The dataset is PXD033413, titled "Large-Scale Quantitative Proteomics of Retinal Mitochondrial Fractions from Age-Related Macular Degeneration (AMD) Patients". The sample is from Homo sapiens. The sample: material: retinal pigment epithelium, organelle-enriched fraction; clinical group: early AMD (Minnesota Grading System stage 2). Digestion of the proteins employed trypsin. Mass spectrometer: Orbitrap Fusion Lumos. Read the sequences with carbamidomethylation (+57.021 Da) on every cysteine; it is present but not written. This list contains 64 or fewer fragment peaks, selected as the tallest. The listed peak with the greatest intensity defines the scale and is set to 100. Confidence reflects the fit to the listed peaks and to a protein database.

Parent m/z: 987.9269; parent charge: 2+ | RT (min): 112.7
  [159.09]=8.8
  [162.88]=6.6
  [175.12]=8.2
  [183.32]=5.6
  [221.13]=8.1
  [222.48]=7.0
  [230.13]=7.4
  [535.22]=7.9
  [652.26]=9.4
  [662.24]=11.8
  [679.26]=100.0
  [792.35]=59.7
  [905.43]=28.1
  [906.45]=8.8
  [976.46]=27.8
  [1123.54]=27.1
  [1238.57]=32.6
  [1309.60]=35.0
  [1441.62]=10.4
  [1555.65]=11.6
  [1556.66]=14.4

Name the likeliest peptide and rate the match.
FGSQDMADFAILPSCCR
ID confidence: almost certain
Other possibilities: none

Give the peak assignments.
679.26 y5 | 792.35 y6 | 1309.60 y11 | 1238.57 y10 | 905.43 y7 | 976.46 y8 | 1123.54 y9 | 1556.66 y13 iso1 | 662.24 y5-NH3 | 1555.65 y13 | 175.12 y1 | 535.22 b5

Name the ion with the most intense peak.
Identity of m/z 679.26: y5 - the last 5 residues (PSCCR), charge 1+.

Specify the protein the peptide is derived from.
P2X purinoceptor 7 (P2RX7, Q99572), residues 558 to 574.

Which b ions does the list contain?
b5.

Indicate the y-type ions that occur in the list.
y1, y5, y6, y7, y8, y9, y10, y11 and y13.